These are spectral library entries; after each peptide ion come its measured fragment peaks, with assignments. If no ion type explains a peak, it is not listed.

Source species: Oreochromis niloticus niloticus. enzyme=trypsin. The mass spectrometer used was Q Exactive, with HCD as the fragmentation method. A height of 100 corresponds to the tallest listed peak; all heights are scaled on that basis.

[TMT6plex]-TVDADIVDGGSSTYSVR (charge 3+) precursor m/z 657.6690
112.088 4 imm R-NH3
136.076 24 imm Y
158.093 7 y1-NH3
175.119 26 y1
187.108 4 int. SV
215.103 4 int. VD
230.171 48 intact tag
331.219 4 b1
361.221 5 y3
524.283 7 y4
545.314 17 b3
616.351 8 b4
625.332 6 y5
712.364 9 y6
731.379 100 b5
799.395 6 y7
844.463 32 b6
856.416 9 y8
913.439 21 y9
1028.466 28 y10
1127.533 5 y11
Reliability: confident

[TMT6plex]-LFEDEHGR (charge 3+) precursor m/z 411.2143
102.056 70 imm E
110.072 100 imm H
112.087 9 imm R-NH3
120.081 74 imm F
158.093 8 y1-NH3
175.119 34 y1
185.104 56 y3²⁺
195.088 7 int. HG
215.114 9 y2-NH3
230.171 53 intact tag
232.141 84 y2
240.620 43 y4-H2O²⁺
249.099 14 int. EH-H2O
249.625 5 y4²⁺
267.109 6 int. EH
315.260 22 a1
343.255 60 b1
352.174 6 y3-NH3
369.200 44 y3
462.329 7 a2
480.233 10 y4-H2O
490.324 39 b2
498.243 13 y4
591.373 6 a3
613.271 13 y5
619.367 18 b3
734.394 33 b4
742.315 4 y6
863.436 5 b5
Reliability: confident

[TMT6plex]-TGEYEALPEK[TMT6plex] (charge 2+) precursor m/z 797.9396
102.056 6 imm E
136.076 26 imm Y
230.171 100 intact tag
303.224 7 a1
331.219 12 b1
376.276 50 y1
489.289 6 a3
517.283 19 b3
602.373 67 y3
680.345 8 b4
715.457 8 y4
786.490 7 y5
809.390 22 b5
880.426 29 b6
915.534 7 y6
993.508 27 b7
Reliability: confident

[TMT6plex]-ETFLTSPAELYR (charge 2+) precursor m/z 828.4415
112.087 7 imm R-NH3
120.081 56 imm F
136.076 19 imm Y
158.092 10 y1-NH3
175.119 49 y1
230.170 100 intact tag
298.140 13 int. PAE
321.156 9 y2-NH3
331.218 20 a1
359.212 28 b1
451.267 10 y3
460.261 14 b2
607.330 14 b3
720.413 11 b4
821.460 9 b5
908.492 12 b6
936.478 13 y8
1297.677 17 y11
Reliability: confident

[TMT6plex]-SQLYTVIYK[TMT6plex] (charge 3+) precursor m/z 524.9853
101.071 5 imm Q
136.076 100 imm Y
173.128 9 int. TV-CO
201.123 4 int. TV
230.170 42 intact tag
317.202 8 b1
376.276 71 y1
417.266 5 a2
445.261 42 b2
530.350 12 a3
539.339 81 y2
558.345 53 b3
652.423 30 y3
693.414 4 a4
721.408 21 b4
751.491 5 y4
804.445 27 b5-H2O
822.455 24 b5
852.541 4 y5
903.517 4 b6-H2O
921.525 6 b6
Reliability: confident